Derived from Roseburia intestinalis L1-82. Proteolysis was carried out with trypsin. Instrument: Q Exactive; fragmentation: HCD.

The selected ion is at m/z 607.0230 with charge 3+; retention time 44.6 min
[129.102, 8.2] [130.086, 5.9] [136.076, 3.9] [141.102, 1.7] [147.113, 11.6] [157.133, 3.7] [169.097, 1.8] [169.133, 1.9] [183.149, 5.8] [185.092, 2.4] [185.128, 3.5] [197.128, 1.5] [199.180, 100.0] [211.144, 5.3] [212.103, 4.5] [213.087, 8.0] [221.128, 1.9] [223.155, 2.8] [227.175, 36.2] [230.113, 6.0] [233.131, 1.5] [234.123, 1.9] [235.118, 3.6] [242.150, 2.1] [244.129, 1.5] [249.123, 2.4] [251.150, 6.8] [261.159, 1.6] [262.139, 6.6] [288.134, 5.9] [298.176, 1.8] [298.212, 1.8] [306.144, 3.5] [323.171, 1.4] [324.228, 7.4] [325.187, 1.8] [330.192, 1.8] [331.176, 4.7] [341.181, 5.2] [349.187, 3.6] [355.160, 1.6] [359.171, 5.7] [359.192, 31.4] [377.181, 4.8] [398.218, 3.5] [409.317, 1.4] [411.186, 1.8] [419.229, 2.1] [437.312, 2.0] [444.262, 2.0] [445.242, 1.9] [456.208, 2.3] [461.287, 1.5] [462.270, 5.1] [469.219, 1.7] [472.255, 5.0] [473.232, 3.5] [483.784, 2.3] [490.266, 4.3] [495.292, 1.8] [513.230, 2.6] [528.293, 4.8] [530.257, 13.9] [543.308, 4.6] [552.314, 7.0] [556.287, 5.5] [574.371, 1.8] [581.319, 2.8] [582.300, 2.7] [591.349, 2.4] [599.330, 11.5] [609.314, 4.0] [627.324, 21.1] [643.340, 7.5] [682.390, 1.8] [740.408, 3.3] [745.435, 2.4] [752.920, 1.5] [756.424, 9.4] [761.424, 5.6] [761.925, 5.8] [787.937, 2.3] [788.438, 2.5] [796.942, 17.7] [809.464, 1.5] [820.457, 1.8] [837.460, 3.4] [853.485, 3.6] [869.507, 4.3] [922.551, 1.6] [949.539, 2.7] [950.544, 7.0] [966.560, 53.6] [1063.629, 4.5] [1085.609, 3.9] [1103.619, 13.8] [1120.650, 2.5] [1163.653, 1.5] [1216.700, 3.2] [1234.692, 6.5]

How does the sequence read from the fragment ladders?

Given a precursor m/z of 607.0230 and a charge of 3+, the neutral mass equals 1818.047 Da.

From the C-terminus, the y series, with water plus one proton (19.018) as its origin:
y1 147.113: +128.095 = K
y2 262.139: +115.026 = D
y3 359.192: +97.053 = P
y4 473.232: +114.040 = N
y5 530.257: +57.025 = G
y6 643.340: +113.083 = L/I
y7 756.424: +113.084 = L/I
y8 869.507: +113.083 = L/I
y9 966.560: +97.053 = P
y10 1103.619: +137.059 = H
y11 1216.700: +113.081 = L/I
Last y -> MH+ (whole peptide): 602.35 = unidentified residues

b series, read from the N-terminus, starting from a proton (1.007):
b2 227.175: +226.168 = a mass that would fit L/I + L/I
b3 298.212: +71.037 = A
b? 853.485: +555.273 = unidentified residues
b? 950.544: +97.059 = P
b? 1063.629: +113.085 = L/I

Between the cleavages of b 298.212 and y 1216.700, by the precursor mass: 305.15 = unidentified residues

These steps get as far as [226.168 Da]A[305.15 Da]LHPLLLGNPDK, leaving the gaps open. Any L could be I.

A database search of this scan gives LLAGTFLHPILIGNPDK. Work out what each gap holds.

- LL: calculated 226.168, observed 226.168
- GTF: calculated 305.138, observed 305.15
Its calculated mass is 1818.040 Da, and the precursor gives 1818.047.

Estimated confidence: almost certain
Assignments: {"y1-H2O": 129.102, "y1-NH3": 130.086, "y1": 147.113, "int. LA-CO": 157.133, "int. PI-CO": 183.149, "int. PD-CO": 185.092, "int. LA": 185.128, "a2": 199.180, "int. PI": 211.144, "int. NP": 212.103, "int. PD": 213.087, "int. TF-CO": 221.128, "int. LH-CO": 223.155, "b2": 227.175, "int. AGT": 230.113, "int. HP": 235.118, "int. LAG": 242.150, "y2-H2O": 244.129, "int. TF": 249.123, "int. LH": 251.150, "int. FL": 261.159, "y2": 262.139, "int. GTF-H2O": 288.134, "b3": 298.212, "int. GTF": 306.144, "int. PIL": 324.228, "y3-H2O": 341.181, "y3": 359.192, "int. AGTF": 377.181, "int. FLH": 398.218, "int. GTFL": 419.229, "int. PILI": 437.312, "y4-NH3": 456.208, "int. LHPI": 461.287, "y4": 473.232, "y9²⁺": 483.784, "y5-NH3": 513.230, "y5": 530.257, "y10-H2O²⁺": 543.308, "y10²⁺": 552.314, "y6": 643.340, "y12²⁺": 682.390, "y7": 756.424, "y14²⁺": 761.424, "y14²⁺ 13C": 761.925, "y15-H2O²⁺": 787.937, "y15-H2O²⁺ 13C": 788.438, "y15²⁺": 796.942, "b8": 853.485, "y8": 869.507, "a9": 922.551, "y9-NH3": 949.539, "b9": 950.544, "y9": 966.560, "b10": 1063.629, "y10-H2O": 1085.609, "y10": 1103.619, "y11": 1216.700}